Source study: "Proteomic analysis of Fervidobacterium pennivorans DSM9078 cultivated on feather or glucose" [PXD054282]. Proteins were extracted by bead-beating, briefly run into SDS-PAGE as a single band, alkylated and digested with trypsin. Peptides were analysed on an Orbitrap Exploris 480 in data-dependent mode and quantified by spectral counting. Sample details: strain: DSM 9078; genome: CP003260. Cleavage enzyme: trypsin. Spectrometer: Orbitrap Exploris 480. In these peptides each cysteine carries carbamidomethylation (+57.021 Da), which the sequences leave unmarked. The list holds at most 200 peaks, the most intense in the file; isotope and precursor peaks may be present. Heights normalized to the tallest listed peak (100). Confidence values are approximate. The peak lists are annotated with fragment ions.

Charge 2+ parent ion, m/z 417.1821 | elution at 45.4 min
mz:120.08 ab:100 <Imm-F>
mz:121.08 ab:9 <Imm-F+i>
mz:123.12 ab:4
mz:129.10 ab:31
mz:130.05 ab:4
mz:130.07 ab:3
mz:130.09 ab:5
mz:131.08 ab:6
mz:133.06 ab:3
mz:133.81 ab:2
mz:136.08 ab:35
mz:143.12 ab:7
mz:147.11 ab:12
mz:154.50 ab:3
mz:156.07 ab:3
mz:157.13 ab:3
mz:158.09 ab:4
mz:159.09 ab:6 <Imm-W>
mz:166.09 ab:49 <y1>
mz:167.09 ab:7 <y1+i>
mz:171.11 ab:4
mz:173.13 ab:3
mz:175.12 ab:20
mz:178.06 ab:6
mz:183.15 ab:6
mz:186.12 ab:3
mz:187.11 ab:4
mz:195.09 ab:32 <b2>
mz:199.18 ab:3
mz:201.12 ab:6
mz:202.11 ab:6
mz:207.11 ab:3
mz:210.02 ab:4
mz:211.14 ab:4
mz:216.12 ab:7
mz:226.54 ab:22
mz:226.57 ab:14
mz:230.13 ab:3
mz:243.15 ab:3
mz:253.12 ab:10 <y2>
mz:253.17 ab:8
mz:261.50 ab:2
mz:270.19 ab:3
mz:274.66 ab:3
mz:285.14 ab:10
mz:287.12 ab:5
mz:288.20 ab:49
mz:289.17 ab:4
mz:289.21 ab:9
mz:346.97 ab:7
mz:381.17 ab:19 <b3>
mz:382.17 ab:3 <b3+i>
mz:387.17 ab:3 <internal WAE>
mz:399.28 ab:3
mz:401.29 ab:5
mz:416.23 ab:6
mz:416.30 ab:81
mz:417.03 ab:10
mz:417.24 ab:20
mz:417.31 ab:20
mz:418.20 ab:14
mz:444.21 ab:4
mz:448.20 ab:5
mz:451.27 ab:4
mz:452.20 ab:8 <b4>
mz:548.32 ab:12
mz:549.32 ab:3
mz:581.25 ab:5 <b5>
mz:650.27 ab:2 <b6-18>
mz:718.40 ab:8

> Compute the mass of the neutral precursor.
With 1.00728 as the proton mass, (m/z − 1.00728) × 2 = 832.350 Da.

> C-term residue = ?
Phenylalanine [F].

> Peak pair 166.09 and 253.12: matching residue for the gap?
The spacing comes out at 87.03. That corresponds to serine (S), residue mass 87.03.

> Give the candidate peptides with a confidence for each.
GHWAESF - 95%

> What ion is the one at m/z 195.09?
m/z 195.09 represents b2, namely the first 2 residues (GH), charge 1+.

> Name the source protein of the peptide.
S-layer protein (Ferpe_1923, H9UEM9), residues 27 to 33.

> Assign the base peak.
The peak at m/z 120.08 is assigned to Imm-F, which represents the immonium ion of phenylalanine.